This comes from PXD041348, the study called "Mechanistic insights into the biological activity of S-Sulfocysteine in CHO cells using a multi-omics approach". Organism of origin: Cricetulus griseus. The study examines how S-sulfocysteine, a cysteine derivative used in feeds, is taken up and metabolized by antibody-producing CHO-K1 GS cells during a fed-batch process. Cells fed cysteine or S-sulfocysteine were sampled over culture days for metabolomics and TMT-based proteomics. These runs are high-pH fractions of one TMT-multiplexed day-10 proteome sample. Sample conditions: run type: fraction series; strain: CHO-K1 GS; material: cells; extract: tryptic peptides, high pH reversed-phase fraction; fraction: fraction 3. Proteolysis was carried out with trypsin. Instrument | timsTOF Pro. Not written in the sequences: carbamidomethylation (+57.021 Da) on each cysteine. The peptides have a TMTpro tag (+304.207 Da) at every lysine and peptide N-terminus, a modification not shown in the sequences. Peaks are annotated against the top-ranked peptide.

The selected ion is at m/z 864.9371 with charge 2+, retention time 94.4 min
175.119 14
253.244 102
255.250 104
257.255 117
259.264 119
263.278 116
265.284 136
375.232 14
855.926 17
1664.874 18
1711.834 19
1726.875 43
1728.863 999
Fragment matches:
1728.863,p
855.926,p-H2O++
175.119,y1
375.232,y3
Peptide call: CQGLNFSGADLSR (tentative, 60%) or other (tentative, 40%)